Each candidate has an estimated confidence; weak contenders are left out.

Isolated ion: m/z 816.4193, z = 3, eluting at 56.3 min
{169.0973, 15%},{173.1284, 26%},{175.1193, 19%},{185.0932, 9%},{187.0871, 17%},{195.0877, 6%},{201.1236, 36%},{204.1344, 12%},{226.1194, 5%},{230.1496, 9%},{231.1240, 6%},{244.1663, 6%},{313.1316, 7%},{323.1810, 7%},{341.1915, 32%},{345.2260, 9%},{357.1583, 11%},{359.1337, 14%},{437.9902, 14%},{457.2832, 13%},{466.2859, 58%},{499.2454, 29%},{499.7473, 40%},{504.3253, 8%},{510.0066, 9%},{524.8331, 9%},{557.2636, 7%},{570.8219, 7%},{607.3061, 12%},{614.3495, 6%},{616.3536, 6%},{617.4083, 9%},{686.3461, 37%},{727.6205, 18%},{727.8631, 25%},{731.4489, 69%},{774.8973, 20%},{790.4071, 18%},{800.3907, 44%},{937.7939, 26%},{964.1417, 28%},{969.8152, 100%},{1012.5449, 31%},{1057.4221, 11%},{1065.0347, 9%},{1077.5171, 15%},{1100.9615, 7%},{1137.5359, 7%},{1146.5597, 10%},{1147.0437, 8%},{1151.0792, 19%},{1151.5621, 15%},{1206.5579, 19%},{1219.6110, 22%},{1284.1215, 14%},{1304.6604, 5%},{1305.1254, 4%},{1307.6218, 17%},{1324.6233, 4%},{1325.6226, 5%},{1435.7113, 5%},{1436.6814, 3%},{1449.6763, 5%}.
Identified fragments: y1 +R = 175.1193, y3 +VA = 345.2260, y6 +PED = 686.3461, y7 +N = 800.3907, y9 +LV = 1012.5449, y10++ +K = 570.8219, b6 = 790.4071, b9 +TGE = 1077.5171, b10 +E = 1206.5579, b11 +T = 1307.6218, b12 +K = 1435.7113, b13++ +L = 774.8973
Ranked matches:
1. LRYEIDTGEETKLVNPEDVAR (confidence 0.99)
Matched intensity: 22%
Bonds covered: 10 of 20
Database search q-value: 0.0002
Source protein: Heat shock 70 kDa protein 14 (Hspa14, Q99M31)
Location: 98-118
Taxon: Mus musculus
Observed mass: 2446.236 Da
Order not fixed by the main ion series: L1-D6, T7-E9, P16-D18, V19-A20

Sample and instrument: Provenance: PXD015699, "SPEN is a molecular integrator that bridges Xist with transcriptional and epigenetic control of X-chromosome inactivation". The origin of the sample is Mus musculus. Nuclear extracts from 50 million cells, sonication and Benzonase digestion, overnight GFP-trap magnetic agarose immunoprecipitation, five washes. Sample conditions: material: nuclear extract; extract: GFP-trap immunoprecipitate. Protein cleavage by trypsin. Precursors were fragmented using HCD; instrument: Q Exactive HF-X.